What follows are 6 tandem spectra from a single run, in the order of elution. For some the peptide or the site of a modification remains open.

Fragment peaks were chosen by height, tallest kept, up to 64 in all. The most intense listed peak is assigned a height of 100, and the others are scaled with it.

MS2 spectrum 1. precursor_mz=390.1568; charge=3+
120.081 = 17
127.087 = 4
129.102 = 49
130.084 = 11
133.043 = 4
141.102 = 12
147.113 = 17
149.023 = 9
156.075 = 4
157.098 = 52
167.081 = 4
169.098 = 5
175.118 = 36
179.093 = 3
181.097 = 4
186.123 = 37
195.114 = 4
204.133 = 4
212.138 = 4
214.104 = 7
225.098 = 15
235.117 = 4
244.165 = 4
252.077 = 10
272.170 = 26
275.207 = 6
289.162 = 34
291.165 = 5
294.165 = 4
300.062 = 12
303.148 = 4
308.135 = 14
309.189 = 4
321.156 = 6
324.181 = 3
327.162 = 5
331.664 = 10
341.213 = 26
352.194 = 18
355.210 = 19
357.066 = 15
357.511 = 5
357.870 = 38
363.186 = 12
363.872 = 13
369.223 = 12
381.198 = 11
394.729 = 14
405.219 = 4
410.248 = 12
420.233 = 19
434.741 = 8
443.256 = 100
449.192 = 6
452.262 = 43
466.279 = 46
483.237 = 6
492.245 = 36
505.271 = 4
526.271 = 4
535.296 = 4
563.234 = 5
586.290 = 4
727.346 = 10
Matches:
1. SHTLS[Phospho]GGC[Carbamidomethyl]GGR - 45%
2. SHT[Phospho]LSGGC[Carbamidomethyl]GGR - 40%
Same sequence; the site is what is uncertain.
Protein: Insulin receptor substrate 2 (IRS2, Q9Y4H2) | Observed mass: 1167.449 Da
Identified fragments (first sequence): 133.043 (imm C(cam)), 175.118 (y1), 225.098 (b2), 289.162 (y3), 308.135 (b3-H2O), 449.192 (y4), 563.234 (y6)

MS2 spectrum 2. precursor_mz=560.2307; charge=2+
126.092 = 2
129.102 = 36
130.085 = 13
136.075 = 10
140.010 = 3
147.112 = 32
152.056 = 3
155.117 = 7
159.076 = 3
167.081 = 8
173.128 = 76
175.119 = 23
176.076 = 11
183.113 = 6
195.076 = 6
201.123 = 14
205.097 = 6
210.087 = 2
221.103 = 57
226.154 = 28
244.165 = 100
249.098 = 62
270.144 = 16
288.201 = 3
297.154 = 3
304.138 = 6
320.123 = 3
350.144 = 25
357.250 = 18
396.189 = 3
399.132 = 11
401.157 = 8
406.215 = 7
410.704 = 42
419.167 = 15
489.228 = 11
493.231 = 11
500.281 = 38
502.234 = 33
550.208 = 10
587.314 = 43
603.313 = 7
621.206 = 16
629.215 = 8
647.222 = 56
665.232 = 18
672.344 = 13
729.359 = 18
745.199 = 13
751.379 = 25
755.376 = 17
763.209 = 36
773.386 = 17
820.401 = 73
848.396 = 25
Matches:
1. [Gln->pyro-Glu]-QHTS[Phospho]MDLPK - 99%
Error: +0.1 ppm | Bonds covered: 6 of 8 | Protein: RNA-binding protein 10 (RBM10, P98175) | Observed mass: 1118.447 Da
Identified fragments: 129.102 (y1-H2O), 130.085 (y1-NH3), 147.112 (y1), 210.087 (b4-H3PO4 2+), 221.103 (a2), 226.154 (y2-H2O), 244.165 (y2), 249.098 (b2), 350.144 (b3), 357.250 (y3), 419.167 (b4-H3PO4), 550.208 (b5-H3PO4), 603.313 (y5), 665.232 (b6-H3PO4), 672.344 (y6-H3PO4), 745.199 (b6-H2O), 763.209 (b6), 773.386 (y7-H3PO4)

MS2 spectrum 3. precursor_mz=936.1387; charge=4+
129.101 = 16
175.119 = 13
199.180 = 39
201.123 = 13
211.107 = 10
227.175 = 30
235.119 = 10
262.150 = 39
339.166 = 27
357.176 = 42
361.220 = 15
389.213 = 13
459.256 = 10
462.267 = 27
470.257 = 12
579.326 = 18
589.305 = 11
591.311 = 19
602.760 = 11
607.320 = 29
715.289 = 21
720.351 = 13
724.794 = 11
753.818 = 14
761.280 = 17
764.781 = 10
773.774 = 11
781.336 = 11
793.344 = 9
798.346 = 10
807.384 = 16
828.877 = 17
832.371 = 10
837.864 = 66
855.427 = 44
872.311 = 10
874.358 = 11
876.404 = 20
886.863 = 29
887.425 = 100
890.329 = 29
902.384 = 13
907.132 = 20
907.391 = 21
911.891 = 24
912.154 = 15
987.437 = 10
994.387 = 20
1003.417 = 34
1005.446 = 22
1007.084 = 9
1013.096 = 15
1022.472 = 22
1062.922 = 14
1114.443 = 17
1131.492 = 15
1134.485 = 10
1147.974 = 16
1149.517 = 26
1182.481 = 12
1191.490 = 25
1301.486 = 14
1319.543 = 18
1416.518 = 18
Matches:
1. EVQIHPDSDQISGLHGNS[Phospho]FHSEDEIEY[Phospho]ENQK - 65%
2. EVQIHPDSDQISGLHGNSFHS[Phospho]EDEIEY[Phospho]ENQK - 30%
Same sequence; the site is what is uncertain.
Protein: Receptor-type tyrosine-protein kinase FLT3 (FLT3, P36888) | Observed mass: 3740.526 Da
Identified fragments (first sequence): 129.101 (y1-H2O), 201.123 (a2), 211.107 (b2-H2O), 339.166 (b3-H2O), 357.176 (b3), 389.213 (y3), 470.257 (b4), 579.326 (a5), 589.305 (b5-H2O), 607.320 (b5), 761.280 (y5), 832.371 (b22 3+), 872.311 (y6-H2O), 874.358 (y13 2+), 890.329 (y6), 994.387 (y16-H3PO4 2+), 1003.417 (y7), 1022.472 (b19-H3PO4 2+), 1062.922 (y17-H3PO4 2+), 1114.443 (y8-H2O), 1131.492 (b10-H2O), 1147.974 (y19-H3PO4 2+), 1149.517 (b10), 1191.490 (y20-H3PO4 2+)

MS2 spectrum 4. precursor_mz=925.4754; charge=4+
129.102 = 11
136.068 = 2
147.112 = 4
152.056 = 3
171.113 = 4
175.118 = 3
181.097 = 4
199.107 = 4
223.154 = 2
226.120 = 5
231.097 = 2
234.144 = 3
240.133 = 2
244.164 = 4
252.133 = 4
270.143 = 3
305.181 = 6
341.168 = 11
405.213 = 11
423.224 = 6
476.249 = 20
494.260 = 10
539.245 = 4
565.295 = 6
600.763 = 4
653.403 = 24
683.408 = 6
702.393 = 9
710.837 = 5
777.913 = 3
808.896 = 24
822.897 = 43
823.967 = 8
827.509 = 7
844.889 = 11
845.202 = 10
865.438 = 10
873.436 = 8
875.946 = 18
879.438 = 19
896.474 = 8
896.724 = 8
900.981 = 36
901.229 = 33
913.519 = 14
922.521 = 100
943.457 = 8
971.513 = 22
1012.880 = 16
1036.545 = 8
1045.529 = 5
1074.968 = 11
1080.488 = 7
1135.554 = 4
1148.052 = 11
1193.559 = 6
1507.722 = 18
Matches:
1. [Gln->pyro-Glu]-QLPTAAPDKTEVTGDHIPTPQDLPQRKPS[Phospho]LVASK - 90%
Error: +0.2 ppm | Bonds covered: 11 of 33 | Protein: cAMP-regulated phosphoprotein 19 (ARPP19, P56211) | Observed mass: 3697.872 Da
Identified fragments: 129.102 (y1-H2O), 147.112 (y1), 171.113 (internal VA), 181.097 (internal PT-H2O), 199.107 (internal PT), 226.120 (internal PQ), 231.097 (internal TE), 234.144 (y2), 240.133 (internal AAP), 252.133 (internal PTA-H2O), 270.143 (internal PTA), 305.181 (y3), 405.213 (b4-H2O), 423.224 (b4), 476.249 (b5-H2O), 494.260 (b5), 539.245 (internal PTPQD), 565.295 (b6), 653.403 (y12-H3PO4 2+), 683.408 (y7-H3PO4), 702.393 (y12 2+), 822.897 (b16 2+), 879.438 (b17 2+), 900.981 (precursor-H3PO4 4+), 901.229 (precursor-H3PO4 4+ 13C), 922.521 (y17-H3PO4 2+), 971.513 (y17 2+), 1045.529 (y28 3+), 1135.554 (b11), 1507.722 (b15)

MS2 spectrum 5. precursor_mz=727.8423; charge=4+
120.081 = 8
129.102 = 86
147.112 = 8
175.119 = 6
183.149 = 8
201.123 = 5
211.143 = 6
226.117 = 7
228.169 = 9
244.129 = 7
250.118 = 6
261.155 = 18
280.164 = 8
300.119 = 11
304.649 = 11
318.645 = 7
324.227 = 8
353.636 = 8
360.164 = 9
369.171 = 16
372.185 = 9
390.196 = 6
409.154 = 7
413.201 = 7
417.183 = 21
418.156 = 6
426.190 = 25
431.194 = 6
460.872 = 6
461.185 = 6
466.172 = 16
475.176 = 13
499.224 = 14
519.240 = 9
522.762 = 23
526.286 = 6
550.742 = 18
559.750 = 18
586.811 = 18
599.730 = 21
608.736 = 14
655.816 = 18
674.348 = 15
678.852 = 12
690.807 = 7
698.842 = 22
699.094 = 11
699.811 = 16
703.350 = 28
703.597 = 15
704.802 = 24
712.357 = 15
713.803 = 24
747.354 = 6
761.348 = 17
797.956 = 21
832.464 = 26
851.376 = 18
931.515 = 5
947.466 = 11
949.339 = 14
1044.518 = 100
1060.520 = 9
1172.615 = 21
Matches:
1. RTGS[Phospho]DHTNPTS[Phospho]PLLVKPSDLLEENK - 70%
2. RT[Phospho]GSDHTNPTS[Phospho]PLLVKPSDLLEENK - 30%
Same sequence; the site is what is uncertain.
Protein: RalBP1-associated Eps domain-containing protein 1 (REPS1, Q96D71) | Observed mass: 2907.340 Da
Identified fragments (first sequence): 129.102 (y1-H2O), 147.112 (y1), 183.149 (internal PL-CO), 211.143 (internal PL), 228.169 (internal VK), 244.129 (y2-NH3), 250.118 (b5-H3PO4 2+), 261.155 (y2), 300.119 (internal PSD), 318.645 (b6-H3PO4 2+), 324.227 (internal PLL), 369.171 (b7-H3PO4 2+), 372.185 (y3-H2O), 390.196 (y3), 409.154 (b7-H2O 2+), 413.201 (internal PSDL), 418.156 (b7 2+), 426.190 (b8-H3PO4 2+), 466.172 (b8-H2O 2+), 475.176 (b8 2+), 499.224 (b5-H3PO4), 519.240 (y4), 522.762 (y9 2+), 526.286 (internal PSDLL), 586.811 (y10 2+), 608.736 (b11-H3PO4 2+), 703.350 (precursor-H3PO4 4+), 703.597 (precursor-H3PO4 4+ 13C), 713.803 (b13-H3PO4 2+), 797.956 (y14 2+), 832.464 (y15-H3PO4 2+), 851.376 (b8-H3PO4), 931.515 (y17-H3PO4 2+), 947.466 (y8), 1044.518 (y9), 1172.615 (y10)

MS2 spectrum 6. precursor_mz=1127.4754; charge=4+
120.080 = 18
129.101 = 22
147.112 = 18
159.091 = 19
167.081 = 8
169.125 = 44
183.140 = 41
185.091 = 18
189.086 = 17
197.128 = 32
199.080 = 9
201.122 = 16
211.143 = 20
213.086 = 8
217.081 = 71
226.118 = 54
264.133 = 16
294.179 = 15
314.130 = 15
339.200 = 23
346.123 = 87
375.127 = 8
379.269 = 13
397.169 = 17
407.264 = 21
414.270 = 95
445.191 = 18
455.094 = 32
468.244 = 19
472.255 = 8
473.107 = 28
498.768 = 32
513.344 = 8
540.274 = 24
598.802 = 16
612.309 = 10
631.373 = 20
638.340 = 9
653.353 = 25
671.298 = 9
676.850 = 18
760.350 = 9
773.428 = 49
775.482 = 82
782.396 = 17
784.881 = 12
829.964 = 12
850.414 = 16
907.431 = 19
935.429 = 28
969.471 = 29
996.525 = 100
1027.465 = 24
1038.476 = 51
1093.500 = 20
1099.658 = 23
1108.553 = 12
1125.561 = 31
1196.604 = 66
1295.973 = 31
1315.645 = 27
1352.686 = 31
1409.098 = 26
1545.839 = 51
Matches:
1. LSNPQIEWQNS[Phospho]TIDS[Phospho]EDGEQFDNMTDGVAEPMHGSLAGVK - 45%
2. LSNPQIEWQNS[Phospho]T[Phospho]IDSEDGEQFDNMTDGVAEPMHGSLAGVK - 25%
3. LSNPQIEWQNST[Phospho]IDS[Phospho]EDGEQFDNMTDGVAEPMHGSLAGVK - 20%
Same sequence; the site is what is uncertain.
Protein: Activity-dependent neuroprotector homeobox protein (ADNP, Q9H2P0) | Observed mass: 4505.872 Da
Identified fragments (first sequence): 120.080 (imm F), 129.101 (y1-H2O), 147.112 (y1), 159.091 (imm W), 201.122 (b2), 339.200 (internal PQI), 468.244 (internal PQIE), 498.768 (y10 2+), 540.274 (b5), 598.802 (y12 2+), 631.373 (y7), 653.353 (b6), 676.850 (y14 2+), 782.396 (b7), 784.881 (y16 2+), 850.414 (y17 2+), 907.431 (y18 2+), 996.525 (y10), 1038.476 (y20 2+), 1093.500 (y21-H2O 2+), 1108.553 (y11-NH3), 1125.561 (y11), 1196.604 (y12), 1352.686 (y14)

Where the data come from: Sample: Homo sapiens. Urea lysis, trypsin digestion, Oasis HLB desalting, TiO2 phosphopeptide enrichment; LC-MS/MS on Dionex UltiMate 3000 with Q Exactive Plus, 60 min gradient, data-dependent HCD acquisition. Experimental condition: material: cancer cell line. Cleavage enzyme: trypsin. Instrument of acquisition: Q Exactive Plus.